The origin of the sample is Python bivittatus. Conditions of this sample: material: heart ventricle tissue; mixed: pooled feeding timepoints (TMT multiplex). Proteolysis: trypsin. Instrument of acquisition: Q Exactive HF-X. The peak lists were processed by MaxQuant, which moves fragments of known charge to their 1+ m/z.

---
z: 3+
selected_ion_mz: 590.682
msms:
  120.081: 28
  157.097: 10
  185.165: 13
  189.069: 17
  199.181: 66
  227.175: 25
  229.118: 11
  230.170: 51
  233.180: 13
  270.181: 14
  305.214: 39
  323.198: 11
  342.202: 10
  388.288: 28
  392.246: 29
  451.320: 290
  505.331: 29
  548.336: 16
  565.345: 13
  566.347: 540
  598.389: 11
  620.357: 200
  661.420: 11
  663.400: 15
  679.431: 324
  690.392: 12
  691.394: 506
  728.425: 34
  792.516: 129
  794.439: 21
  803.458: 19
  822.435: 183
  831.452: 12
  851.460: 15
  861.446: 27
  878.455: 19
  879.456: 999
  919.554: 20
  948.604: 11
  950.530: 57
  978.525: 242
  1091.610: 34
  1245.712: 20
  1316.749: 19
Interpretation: [TMTpro]-SLDAMGVLLDK[TMTpro] (firm)
Chemical formula: C66[13C]14H138N14[15N]4O23S
Share of listed intensity explained: 92%
Cleavages seen: 10 of 10
Source protein: Pre-B-cell leukemia transcription factor-interacting protein 1 (PBXIP1, A0A9F2RAF1)
Protein's organism: Python bivittatus
Precursor neutral mass: 1769.024 Da
Stretches of unproven order: none
Marked peaks: y1 (451.320) | y2 (566.347) | y3 (679.431) | y4 (792.516) | y6 (948.604) | b1 (392.246) | b2 (505.331) | b3 (620.357) | b4 (691.394) | b5 (822.435) | b6 (879.456) | b7 (978.525) | b8 (1091.610) | y2-H2O (548.336) | y3-H2O (661.420) | b6-H2O (861.446) | a4 (663.400) | a5 (794.439) | a6 (851.460) | a7 (950.530) | internal-GV (157.097) | internal-MG (189.069) | internal-LL-CO (199.181) | internal-LL (227.175) | internal-LD (229.118) | internal-GVL (270.181) | internal-LLD (342.202) | whole tag (305.214)